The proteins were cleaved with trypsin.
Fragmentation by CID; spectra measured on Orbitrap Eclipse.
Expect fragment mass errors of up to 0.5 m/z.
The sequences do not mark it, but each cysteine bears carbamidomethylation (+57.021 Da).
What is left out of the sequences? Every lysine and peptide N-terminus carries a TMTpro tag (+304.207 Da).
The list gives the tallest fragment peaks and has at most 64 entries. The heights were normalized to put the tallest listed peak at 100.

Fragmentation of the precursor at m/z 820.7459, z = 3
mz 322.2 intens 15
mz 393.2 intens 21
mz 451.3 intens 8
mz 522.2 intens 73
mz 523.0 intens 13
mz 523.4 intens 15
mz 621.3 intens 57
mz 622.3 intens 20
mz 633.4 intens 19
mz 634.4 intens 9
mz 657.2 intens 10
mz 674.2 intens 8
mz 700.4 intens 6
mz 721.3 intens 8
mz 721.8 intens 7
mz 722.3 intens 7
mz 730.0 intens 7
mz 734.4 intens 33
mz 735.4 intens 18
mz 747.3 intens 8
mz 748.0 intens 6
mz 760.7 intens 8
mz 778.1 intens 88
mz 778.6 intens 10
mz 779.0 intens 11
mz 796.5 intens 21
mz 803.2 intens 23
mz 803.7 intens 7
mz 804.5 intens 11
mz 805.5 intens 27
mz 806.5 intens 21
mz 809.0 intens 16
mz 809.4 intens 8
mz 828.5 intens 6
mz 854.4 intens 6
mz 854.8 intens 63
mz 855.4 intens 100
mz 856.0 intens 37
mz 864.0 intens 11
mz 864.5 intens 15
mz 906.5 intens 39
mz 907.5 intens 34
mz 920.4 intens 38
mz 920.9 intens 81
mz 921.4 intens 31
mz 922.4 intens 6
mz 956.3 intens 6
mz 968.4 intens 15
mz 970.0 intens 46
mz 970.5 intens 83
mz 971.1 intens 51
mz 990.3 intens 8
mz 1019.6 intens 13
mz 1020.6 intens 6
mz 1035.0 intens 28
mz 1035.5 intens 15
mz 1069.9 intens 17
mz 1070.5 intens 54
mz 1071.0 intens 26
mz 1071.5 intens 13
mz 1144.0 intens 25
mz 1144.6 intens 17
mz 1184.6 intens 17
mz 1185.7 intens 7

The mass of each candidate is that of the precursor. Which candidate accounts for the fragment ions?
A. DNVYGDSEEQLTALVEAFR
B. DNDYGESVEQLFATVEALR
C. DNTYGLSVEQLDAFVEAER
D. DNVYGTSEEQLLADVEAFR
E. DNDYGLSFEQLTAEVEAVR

Answer: A
Matches among the b and y ions: 14 for A, 5 for B, 5 for C, 9 for D and 4 for E.

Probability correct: 99%
Matched peaks: 322.2 = y2; 393.2 = y3; 522.2 = y4; 621.3 = y5; 622.3 = y5 isotope; 633.4 = b3; 634.4 = b3 isotope; 657.2 = b9++; 721.3 = b10++; 734.4 = y6; 735.4 = y6 isotope; 747.3 = y13++; 778.1 = b11++; 796.5 = b4; 804.5 = y14++; 805.5 = y7; 828.5 = b12++; 854.8 = b13-H2O++; 864.0 = b13++; 906.5 = y8; 920.9 = b14++; 968.4 = b6; 970.5 = b15++; 1019.6 = y9; 1020.6 = y9 isotope; 1035.0 = b16++; 1070.5 = b17++; 1144.0 = b18++; 1184.6 = b8; 1185.7 = b8 isotope